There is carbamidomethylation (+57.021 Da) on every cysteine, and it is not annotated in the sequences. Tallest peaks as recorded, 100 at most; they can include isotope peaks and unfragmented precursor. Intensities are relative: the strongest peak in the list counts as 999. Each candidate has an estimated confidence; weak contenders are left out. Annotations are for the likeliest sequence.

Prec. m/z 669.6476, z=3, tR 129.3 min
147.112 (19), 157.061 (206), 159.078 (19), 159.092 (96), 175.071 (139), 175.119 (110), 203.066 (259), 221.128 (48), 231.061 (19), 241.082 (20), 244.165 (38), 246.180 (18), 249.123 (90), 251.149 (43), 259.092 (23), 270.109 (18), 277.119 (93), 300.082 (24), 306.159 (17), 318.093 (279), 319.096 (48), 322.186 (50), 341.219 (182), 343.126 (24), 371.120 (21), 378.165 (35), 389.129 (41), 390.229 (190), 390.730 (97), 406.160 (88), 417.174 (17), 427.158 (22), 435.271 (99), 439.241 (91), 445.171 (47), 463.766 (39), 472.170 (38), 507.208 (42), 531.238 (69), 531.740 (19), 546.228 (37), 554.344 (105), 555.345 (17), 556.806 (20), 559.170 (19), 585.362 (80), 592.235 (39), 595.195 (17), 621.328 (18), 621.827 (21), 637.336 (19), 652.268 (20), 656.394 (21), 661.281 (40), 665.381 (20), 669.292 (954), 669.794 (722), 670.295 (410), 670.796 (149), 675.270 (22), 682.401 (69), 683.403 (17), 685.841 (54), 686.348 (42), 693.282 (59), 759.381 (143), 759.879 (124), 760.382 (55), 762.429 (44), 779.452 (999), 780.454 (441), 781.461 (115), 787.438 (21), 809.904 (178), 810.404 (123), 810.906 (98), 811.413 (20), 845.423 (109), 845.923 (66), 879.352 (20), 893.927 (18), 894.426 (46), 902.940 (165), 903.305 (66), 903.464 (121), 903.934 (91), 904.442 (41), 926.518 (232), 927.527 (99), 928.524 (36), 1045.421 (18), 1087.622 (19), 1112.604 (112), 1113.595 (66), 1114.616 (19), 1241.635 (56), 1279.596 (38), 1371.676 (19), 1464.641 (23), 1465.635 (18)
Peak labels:
y1 +K: 147.112
y2 +P: 244.165
y3 +P: 341.219
y5 +GR: 554.344
y6 +Q: 682.401
y7 +P: 779.452
y7^2: 390.229
y8 +F: 926.518
y8^2: 463.766
y9 +W: 1112.604
y9^2: 556.806
y10 +E: 1241.635
y10^2: 621.328
y11^2 +E: 685.841
y12^2 +F: 759.381
y13^2 +T: 809.904
y14^2 +A: 845.423
y15^2 +D: 902.940
b2 +SD: 203.066
b3 +D: 318.093
b4 +A: 389.129
y6-NH3: 665.381
y7-NH3: 762.429
y15-H2O^2: 893.927
y15-NH3^2: 894.426
b3-H2O: 300.082
b4-H2O: 371.120
b5-H2O: 472.170
a2: 175.071
internal TF-CO: 221.128
internal DD: 231.061
internal EE-H2O: 241.082
internal TF: 249.123
internal EE: 259.092
internal FE: 277.119
internal TFE: 378.165
internal FEE: 406.160
internal EEW-H2O: 427.158
internal PQGR: 439.241
internal EEW: 445.171
internal TFEE: 507.208
W immonium: 159.092
b3+i: 319.096
y7^2+i: 390.730
y5+i: 555.345
y10^2+i: 621.827
y6+i: 683.403
y11^2+i: 686.348
y12^2+i: 759.879
y12^2+2i: 760.382
y7+i: 780.454
y7+2i: 781.461
y13^2+i: 810.404
y13^2+2i: 810.906
y13^2+3i: 811.413
y14^2+i: 845.923
y8+i: 927.527
y8+2i: 928.524
Likeliest peptide: SDDATFEEWFPQGRPPK
Posterior probability: 99%
Alternative assignments: nothing close
Modified residues: none; Elemental formula: C91H127N23O29; Calculated mass: 2005.9170 Da; Mass error: +2.0 ppm; Backbone bonds with an ion: 14 of 16; Taxon: Homo sapiens; Observed mass: 2005.921 Da

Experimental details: Taxon: Homo sapiens. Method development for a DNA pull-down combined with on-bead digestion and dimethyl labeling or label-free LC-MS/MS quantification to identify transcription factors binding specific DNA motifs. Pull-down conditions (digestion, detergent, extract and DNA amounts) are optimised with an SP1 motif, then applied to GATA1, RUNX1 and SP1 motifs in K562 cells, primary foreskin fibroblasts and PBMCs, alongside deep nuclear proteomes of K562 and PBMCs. The sample: material: peripheral blood mononuclear cell nuclear extract; treatment: none (nuclear proteome); extract: nuclear extract, FASP digest; method: label-free, SAX fractionation; fraction: SAX pH 3. Fragmentation was done with HCD.